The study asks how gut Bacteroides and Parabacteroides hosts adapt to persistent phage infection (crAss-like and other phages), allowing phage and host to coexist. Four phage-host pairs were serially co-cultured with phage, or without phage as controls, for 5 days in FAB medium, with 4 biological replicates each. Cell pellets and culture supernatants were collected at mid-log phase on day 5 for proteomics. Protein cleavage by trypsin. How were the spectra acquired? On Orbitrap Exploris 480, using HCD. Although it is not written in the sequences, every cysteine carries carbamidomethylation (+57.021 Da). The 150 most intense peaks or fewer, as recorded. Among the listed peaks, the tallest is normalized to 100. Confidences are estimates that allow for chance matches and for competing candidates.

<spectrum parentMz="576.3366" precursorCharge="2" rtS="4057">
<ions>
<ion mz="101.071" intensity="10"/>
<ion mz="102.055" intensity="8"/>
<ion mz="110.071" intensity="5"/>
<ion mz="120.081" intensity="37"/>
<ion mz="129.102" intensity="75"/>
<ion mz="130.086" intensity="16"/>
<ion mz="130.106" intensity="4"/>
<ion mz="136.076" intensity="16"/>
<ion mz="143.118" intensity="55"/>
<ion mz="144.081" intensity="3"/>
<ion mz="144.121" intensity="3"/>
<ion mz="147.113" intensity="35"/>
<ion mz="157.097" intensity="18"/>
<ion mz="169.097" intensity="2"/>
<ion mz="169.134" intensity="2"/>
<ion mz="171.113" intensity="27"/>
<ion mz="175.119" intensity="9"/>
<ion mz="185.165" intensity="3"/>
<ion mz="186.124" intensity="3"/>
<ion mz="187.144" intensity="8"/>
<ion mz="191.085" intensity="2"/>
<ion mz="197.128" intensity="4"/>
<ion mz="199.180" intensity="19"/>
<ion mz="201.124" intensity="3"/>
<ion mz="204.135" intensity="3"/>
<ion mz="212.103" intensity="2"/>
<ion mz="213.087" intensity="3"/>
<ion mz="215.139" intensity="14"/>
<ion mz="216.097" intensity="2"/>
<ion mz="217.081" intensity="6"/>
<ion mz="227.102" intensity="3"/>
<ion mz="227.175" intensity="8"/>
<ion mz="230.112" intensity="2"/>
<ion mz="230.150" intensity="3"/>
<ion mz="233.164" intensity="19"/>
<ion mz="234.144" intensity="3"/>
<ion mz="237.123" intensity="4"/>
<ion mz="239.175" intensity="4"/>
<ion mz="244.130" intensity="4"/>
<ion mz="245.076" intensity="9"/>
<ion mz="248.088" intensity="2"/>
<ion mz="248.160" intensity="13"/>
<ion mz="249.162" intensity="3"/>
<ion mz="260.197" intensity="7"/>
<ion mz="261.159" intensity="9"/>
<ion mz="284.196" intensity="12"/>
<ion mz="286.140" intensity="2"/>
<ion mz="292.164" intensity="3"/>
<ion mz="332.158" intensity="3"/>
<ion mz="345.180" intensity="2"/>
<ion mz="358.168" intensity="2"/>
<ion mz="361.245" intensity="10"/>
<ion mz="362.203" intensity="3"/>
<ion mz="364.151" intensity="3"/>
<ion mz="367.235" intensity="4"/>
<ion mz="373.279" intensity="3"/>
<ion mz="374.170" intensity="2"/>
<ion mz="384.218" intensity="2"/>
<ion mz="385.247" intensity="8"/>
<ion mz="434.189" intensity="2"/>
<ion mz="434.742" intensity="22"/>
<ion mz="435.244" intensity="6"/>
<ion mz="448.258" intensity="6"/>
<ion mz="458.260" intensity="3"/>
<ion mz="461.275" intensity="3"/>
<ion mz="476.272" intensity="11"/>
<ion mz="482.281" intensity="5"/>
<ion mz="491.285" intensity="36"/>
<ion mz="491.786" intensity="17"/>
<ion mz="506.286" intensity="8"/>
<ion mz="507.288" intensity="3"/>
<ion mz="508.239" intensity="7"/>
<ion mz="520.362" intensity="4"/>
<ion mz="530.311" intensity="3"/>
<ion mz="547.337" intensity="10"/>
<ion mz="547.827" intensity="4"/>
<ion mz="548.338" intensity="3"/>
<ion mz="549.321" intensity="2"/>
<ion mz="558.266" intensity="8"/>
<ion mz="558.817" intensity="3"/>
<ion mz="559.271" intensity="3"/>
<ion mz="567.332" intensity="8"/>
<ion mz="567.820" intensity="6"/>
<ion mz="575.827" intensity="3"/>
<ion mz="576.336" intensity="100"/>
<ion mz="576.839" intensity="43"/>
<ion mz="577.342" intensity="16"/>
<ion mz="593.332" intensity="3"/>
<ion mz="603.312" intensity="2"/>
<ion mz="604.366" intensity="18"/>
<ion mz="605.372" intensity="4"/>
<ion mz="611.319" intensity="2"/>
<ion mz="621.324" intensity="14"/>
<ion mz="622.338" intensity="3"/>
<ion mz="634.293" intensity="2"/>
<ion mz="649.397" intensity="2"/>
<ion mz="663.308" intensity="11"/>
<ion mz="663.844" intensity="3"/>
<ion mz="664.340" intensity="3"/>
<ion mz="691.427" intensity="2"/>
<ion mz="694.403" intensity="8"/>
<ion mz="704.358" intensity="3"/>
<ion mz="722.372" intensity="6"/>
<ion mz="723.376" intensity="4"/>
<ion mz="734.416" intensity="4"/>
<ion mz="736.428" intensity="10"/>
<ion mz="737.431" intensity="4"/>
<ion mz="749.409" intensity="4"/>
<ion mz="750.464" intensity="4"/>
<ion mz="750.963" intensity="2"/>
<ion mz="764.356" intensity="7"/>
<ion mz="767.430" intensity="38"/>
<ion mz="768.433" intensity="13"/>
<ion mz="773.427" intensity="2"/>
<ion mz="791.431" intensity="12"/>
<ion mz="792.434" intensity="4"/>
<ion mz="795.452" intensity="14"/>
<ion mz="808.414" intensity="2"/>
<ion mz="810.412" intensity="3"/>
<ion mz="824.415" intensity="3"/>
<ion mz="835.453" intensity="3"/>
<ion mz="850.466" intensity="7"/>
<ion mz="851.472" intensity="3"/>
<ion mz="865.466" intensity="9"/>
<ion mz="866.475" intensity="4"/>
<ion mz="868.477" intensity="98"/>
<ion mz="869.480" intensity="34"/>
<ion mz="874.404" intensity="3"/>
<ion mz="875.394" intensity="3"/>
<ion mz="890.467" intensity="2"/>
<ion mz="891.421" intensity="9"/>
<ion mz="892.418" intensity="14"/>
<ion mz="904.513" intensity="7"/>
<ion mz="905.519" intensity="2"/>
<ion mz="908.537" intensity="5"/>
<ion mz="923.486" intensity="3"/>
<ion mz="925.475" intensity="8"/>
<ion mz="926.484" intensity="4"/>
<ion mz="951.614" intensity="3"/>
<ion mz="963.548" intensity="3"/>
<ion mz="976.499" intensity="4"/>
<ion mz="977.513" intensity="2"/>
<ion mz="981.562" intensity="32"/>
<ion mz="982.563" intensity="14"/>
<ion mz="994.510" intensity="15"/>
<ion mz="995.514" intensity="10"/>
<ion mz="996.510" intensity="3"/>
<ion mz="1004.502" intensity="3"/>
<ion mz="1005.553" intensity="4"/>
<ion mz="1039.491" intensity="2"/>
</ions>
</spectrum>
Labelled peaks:
147.113  y1 +K
248.160  y2 +T
361.245  y3 +I
476.272  y4 +D
604.366  y5 +K
767.430  y6 +Y
384.218  y6^2
868.477  y7 +T
434.742  y7^2
981.562  y8 +I
491.285  y8^2
547.827  y9^2 +L
171.113  b2 +GL
284.196  b3 +I
385.247  b4 +T
791.431  b7 +YKD
904.513  b8 +I
1005.553  b9 +T
129.102  y1-H2O
130.086  y1-NH3
230.150  y2-H2O
458.260  y4-H2O
850.466  y7-H2O
963.548  y8-H2O
482.281  y8-H2O^2
367.235  b4-H2O
143.118  a2
567.332  precursor-H2O^2
567.820  precursor-NH3^2
576.336  precursor^2
187.144  internal IT-CO
197.128  internal IT-H2O
199.180  internal LI-CO
215.139  internal IT
227.175  internal LI
244.130  internal KD
292.164  internal YK
508.239  internal TYKD
136.076  immonium Y
130.106  y1-H2O isotope
144.121  a2 isotope
249.162  y2 isotope
435.244  y7^2 isotope
491.786  y8^2 isotope
576.839  precursor^2 isotope
577.342  precursor^2 2nd isotope
605.372  y5 isotope
768.433  y6 isotope
792.434  b7 isotope
851.472  y7-H2O isotope
869.480  y7 isotope
905.519  b8 isotope
982.563  y8 isotope
Proposed sequence: GLITYKDITK, probability 0.99
Share of listed intensity explained: 65%
Measured neutral mass: 1150.659 Da
Cleavage: one end was not made by the enzyme